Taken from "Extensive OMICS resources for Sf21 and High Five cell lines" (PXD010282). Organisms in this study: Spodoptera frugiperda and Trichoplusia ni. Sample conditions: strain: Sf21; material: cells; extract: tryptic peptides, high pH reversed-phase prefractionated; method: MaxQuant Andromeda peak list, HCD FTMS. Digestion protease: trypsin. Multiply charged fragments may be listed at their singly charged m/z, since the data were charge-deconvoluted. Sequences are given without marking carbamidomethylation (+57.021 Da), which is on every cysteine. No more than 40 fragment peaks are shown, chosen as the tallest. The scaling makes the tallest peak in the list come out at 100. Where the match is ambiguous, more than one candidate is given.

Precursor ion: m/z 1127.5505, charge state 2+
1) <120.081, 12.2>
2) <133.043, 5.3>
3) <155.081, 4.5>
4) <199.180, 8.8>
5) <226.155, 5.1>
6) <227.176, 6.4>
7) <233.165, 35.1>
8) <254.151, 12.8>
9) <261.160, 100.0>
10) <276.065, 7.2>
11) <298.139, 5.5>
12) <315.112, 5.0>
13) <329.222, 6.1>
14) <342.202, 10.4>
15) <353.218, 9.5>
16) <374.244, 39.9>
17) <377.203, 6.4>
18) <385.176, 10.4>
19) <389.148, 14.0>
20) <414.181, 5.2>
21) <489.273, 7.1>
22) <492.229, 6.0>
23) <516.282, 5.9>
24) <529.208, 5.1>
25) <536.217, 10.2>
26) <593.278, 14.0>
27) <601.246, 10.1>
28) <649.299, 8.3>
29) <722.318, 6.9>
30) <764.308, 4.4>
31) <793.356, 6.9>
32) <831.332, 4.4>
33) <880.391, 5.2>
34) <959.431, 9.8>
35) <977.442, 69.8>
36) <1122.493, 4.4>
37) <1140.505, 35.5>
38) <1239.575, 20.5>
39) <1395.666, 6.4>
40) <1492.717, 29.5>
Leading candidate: IFLIDCPGVVYPSAETDTEK [very strong, 99%]
PTMs: only the fixed ones | Formula: C101H156N22O34S | Monoisotopic mass: 2253.0875 Da | Intensity explained: 90% | Bonds covered: 13 of 19 | Neutral mass: 2253.086 Da | Residues the ladder does not order: I1-F2, I4-C6, G8-V9, T18-K20
Peak assignments:
- b2, 261.16
- y9, 977.44
- b3, 374.24
- y10, 1140.51
- a2, 233.17
- y14, 1492.72
- y11, 1239.58
- int IDC, 389.15
- y5, 593.28
- int PGV, 254.15
- Imm-F, 120.08
- int LID, 342.20
- int PSAETD, 601.25
- y9-18, 959.43
- int PGVV, 353.22
- int LI-28, 199.18
- int DC, 276.07
- int FLID, 489.27
- y7, 793.36
- y6, 722.32
- y3, 377.20
- int LI, 227.18
- y13, 1395.67
- y4, 492.23
- int PGVVY, 516.28
- Imm-C(cam), 133.04
- y8, 880.39
- int CPGV, 414.18
- int CPG, 315.11
- int PG, 155.08
- y10-18, 1122.49